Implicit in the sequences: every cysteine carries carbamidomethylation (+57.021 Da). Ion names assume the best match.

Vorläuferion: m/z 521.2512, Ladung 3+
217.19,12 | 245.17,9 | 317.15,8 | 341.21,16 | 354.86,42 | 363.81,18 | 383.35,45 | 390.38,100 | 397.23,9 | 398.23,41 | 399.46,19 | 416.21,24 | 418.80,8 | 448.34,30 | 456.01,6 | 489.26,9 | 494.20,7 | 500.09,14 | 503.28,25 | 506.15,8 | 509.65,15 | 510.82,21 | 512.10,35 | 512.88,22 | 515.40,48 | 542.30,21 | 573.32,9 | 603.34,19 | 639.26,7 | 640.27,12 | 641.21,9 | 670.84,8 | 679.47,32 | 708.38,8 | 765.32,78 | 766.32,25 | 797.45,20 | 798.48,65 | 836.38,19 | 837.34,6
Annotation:
y_3: 512.10
y_5: 765.32
y_5++: 383.35
y_6: 836.38
y_6++: 418.80
y_8++: 510.82
b_5: 542.30
b_6: 639.26
b_7++: 363.81
b_8: 797.45
b_12++: 679.47
y_3-H2O: 494.20
b_7-H2O: 708.38
b_7-H2O++: 354.86
b_8-H2O++: 390.38
parent-H2O+++: 515.40
y_5 isotope: 766.32
y_6 isotope: 837.34
Match: RATVNPSAPRCM[+15.9949]W, near certain
Formula: C65H104N22O19S2
Cleavages seen: 6 of 12
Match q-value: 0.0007
Protein: Monocyte differentiation antigen CD14 (CD14, P08571)
Residues: 262-274
Order taken from the database: R1-N5, P9-R10, C11-M12

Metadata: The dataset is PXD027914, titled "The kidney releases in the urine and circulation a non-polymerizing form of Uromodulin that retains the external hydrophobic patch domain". The sample derives from Homo sapiens. Sample conditions: method: Orbitrap Fusion Lumos, chymotrypsin digest, CID. Digest: chymotrypsin. Fragmented using CID. Fragment tolerance: 0.5 m/z.